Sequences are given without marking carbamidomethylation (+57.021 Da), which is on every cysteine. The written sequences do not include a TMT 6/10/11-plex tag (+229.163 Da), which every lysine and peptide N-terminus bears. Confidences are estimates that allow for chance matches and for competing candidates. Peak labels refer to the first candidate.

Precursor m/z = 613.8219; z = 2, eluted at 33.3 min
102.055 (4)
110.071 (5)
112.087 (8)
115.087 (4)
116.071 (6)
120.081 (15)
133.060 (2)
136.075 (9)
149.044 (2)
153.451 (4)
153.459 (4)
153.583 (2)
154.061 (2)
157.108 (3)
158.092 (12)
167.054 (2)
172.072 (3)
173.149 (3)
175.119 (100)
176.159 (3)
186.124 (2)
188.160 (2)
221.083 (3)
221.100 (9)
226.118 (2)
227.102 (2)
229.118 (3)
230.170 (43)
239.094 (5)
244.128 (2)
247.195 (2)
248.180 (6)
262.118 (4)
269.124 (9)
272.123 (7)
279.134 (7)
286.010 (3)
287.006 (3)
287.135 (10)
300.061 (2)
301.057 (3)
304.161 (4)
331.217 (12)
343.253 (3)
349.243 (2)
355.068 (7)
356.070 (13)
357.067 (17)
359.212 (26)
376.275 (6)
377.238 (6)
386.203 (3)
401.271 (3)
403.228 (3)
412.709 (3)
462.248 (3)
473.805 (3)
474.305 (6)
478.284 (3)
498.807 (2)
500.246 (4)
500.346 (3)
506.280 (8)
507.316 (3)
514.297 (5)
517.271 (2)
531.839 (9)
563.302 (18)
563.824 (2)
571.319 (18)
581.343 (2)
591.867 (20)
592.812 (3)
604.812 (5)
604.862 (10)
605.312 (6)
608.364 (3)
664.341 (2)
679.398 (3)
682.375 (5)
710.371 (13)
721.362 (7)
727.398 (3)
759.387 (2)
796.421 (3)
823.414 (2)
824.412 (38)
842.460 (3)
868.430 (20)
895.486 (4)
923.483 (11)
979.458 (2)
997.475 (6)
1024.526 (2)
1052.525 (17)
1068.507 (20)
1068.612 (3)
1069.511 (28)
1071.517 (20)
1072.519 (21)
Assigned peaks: 175.119 [y_1 +R], 304.161 [y_2 +E], 403.228 [y_3 +V], 517.271 [y_4 +N], 664.341 [y_5 +F], 721.362 [y_6 +G], 868.430 [y_7 +F], 359.212 [b_1 +E], 506.280 [b_2 +F], 563.302 [b_3 +G], 710.371 [b_4 +F], 824.412 [b_5 +N], 923.483 [b_6 +V], 1052.525 [b_7 +E], 157.108 [y_1-H2O], 158.092 [y_1-NH3], 287.135 [y_2-NH3], 386.203 [y_3-NH3], 500.246 [y_4-NH3], 331.217 [a_1], 478.284 [a_2], 682.375 [a_4], 796.421 [a_5], 895.486 [a_6], 1024.526 [a_7], 604.812 [parent-H2O^2+], 605.312 [parent-NH3^2+], 229.118 [internal VE], 262.118 [internal FN], 102.055 [imm. E], 112.087 [imm. R-NH3], 120.081 [imm. F], 230.170 [whole tag]
Peptide candidates:
  EFGFNVER, firm, 99%
Elemental formula: C53[13C]4H84N13[15N]O16; Calculated mass: 1225.6294 Da; Neutral mass: 1225.629 Da

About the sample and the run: Origin (species): Oceanidesulfovibrio marinus. Conditions of this sample: run type: fraction series; strain: CS1; material: cells. Proteins were cut into peptides with trypsin. These are HCD spectra acquired on Q Exactive Plus.